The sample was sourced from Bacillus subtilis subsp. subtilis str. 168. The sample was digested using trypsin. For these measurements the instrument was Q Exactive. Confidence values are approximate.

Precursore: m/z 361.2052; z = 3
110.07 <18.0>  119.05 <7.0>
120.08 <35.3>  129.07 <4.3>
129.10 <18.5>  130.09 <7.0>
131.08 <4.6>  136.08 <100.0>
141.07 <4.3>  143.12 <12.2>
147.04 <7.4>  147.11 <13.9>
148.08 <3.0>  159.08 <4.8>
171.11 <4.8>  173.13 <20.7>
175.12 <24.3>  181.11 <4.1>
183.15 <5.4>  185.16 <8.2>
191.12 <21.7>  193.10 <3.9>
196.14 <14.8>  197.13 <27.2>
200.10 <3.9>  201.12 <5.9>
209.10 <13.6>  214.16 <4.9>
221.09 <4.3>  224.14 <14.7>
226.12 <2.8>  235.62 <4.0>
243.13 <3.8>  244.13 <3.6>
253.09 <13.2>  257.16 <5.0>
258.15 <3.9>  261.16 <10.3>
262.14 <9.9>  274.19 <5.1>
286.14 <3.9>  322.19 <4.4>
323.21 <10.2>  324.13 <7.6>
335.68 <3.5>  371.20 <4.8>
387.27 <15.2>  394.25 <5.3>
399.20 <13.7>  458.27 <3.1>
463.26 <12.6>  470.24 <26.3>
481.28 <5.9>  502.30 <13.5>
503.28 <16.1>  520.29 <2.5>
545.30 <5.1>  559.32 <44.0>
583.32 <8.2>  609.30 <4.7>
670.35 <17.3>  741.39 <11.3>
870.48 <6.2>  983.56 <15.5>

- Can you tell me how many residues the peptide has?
  It contains 10 residues.

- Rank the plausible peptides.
  QLVASLAHDK
Confidence: 99%
Other contenders: nothing close

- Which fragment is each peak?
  {"y4+": 470.24, "y1-H2O+": 129.10, "Imm-H": 110.07, "y6+": 670.35, "b2-H2O+": 224.14, "y1+": 147.11, "y3+": 399.20, "y7+": 741.39, "b3-H2O+": 323.21, "y2+": 262.14, "y5+": 583.32, "int AHD": 324.13, "y1-NH3+": 130.09, "b5-H2O+": 481.28, "b4-H2O+": 394.25, "a2+": 214.16, "y7++": 371.20, "int LAH": 322.19, "y4++": 235.62, "int VAS": 258.15, "y3++": 200.10, "y2-H2O+": 244.13, "y6++": 335.68}

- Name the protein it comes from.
  DNA mismatch repair protein MutS (mutS, P49849), residues 367 to 376.